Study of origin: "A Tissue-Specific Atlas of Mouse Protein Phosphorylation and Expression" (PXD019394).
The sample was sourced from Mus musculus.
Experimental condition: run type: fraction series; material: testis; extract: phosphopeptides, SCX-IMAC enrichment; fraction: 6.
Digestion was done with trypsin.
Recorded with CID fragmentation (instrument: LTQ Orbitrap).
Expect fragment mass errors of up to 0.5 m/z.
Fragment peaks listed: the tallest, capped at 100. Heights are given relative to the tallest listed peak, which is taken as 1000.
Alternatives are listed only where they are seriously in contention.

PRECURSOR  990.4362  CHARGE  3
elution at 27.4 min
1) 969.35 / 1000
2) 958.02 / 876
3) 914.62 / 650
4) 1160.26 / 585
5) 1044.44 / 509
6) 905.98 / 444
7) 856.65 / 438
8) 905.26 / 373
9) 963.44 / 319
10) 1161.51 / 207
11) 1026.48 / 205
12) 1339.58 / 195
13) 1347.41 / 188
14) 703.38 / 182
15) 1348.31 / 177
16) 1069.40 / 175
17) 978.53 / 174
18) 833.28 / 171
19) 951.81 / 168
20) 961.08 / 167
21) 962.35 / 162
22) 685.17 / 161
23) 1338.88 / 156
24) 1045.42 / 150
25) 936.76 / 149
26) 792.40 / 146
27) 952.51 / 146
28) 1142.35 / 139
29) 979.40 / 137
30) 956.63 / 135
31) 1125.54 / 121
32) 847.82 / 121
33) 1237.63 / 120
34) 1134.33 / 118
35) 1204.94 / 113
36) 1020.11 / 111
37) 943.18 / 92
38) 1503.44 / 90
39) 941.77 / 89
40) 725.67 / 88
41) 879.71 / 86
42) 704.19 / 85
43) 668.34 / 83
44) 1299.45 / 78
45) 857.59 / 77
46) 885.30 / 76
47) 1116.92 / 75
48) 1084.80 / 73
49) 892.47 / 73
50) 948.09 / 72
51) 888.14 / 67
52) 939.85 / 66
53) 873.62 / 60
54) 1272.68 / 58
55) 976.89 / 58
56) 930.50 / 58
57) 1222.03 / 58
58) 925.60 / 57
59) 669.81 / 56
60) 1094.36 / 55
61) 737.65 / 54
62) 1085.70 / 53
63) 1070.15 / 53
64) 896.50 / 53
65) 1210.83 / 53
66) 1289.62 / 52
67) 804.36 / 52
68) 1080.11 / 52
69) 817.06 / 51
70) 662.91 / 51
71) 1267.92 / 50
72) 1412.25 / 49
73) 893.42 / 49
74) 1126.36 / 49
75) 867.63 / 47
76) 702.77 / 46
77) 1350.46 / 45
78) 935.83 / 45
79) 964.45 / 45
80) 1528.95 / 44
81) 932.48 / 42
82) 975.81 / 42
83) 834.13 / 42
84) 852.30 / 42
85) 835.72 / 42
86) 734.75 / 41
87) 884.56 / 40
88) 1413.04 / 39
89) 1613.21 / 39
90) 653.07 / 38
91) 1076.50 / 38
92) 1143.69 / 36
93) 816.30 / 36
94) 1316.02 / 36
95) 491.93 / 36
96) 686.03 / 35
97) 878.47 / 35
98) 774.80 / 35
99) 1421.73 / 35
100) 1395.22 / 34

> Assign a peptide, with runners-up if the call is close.
(ac)-M(ox)EEGGRDKT(ph)PVQSQQPSATTPSGADEK
Assignment confidence: firm, 98%

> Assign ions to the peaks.
mz,ion
703.38,y7
804.36,y8
1160.26,y12
1503.44,y15
914.62,y18²⁺
1069.40,y20²⁺
1204.94,y22²⁺
833.28,b7
1142.35,b9
1134.33,b20²⁺
1347.41,b25²⁺
1412.25,b26²⁺
941.77,b26³⁺
1020.11,y20-H3PO4²⁺
943.18,b8-H2O
1044.44,b9-H3PO4
792.40,b14-H3PO4²⁺
856.65,b15-H3PO4²⁺
685.17,y7-H2O or b12-H3PO4²⁺
905.26,y9 or b15²⁺
958.02,parent-H3PO4³⁺
704.19,y7+i
834.13,b7+i
1045.42,b9-H3PO4+i

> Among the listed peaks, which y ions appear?
y7, y8, y12, y15, y18, y20 and y22.

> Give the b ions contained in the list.
b7, b9, b20, b25 and b26.